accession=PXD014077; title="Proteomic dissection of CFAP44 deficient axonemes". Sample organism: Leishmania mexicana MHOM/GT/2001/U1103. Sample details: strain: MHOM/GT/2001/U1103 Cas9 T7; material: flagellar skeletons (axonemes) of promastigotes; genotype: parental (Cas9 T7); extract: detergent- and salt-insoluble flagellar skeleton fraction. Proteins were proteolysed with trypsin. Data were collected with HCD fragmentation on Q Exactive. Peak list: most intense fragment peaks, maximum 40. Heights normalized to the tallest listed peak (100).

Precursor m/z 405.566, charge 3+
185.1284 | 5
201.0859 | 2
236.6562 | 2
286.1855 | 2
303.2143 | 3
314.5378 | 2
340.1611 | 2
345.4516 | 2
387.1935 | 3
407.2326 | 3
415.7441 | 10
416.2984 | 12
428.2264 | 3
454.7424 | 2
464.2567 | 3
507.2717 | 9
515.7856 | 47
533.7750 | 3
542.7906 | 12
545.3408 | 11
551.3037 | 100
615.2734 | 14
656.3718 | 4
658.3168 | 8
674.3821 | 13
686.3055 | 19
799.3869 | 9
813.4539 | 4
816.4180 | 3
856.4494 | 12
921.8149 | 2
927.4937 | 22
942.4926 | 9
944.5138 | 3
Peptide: IAAEREELKR (prob. 0.50) / IAAEREEIKR (prob. 0.50)
Measured neutral mass: 1213.676 Da
Fragment ions for the first candidate: {"b2": 185.1284, "int(AE)": 201.0859, "y2-NH3": 286.1855, "y2": 303.2143, "y6-NH3++": 407.2326, "y6++": 415.7441, "y3": 416.2984, "int(AAER)": 428.2264, "y8-NH3++": 507.2717, "y8++": 515.7856, "y9-NH3++": 542.7906, "y4": 545.3408, "y9++": 551.3037, "y5-H2O": 656.3718, "y5": 674.3821, "b7": 799.3869, "y6-NH3": 813.4539, "y7-NH3": 942.4926}